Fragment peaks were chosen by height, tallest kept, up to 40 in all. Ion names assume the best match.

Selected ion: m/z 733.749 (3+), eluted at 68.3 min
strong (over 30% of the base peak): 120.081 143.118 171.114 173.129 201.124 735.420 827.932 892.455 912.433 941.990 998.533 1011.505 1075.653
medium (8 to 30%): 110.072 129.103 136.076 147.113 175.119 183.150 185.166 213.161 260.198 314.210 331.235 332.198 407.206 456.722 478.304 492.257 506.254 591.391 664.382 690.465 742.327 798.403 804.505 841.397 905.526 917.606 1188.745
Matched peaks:
110.07  H immonium
120.08  F immonium
129.10  y1-H2O
143.12  a2
147.11  y1
171.11  b2
185.17  int VI-CO
213.16  int VI
260.20  y2
314.21  y3-NH3
331.24  y3
332.20  int LFA
456.72  b8++
478.30  y4
506.25  b9++
591.39  y5
690.47  y6
798.40  b7
804.51  y7
912.43  b8
1011.51  b9
1075.65  y10
1188.75  y11
Peptide matches:
  AVFTQHNNVIGTLNVLFAIK, 0.99
Mods: none
Explained intensity: 55%
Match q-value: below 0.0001
Precursor neutral mass: 2198.225 Da
Order not shown by the fragments: A1-V2, F3-N7, G11-L13

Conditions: Digestion enzyme: trypsin. Fragmentation type: HCD.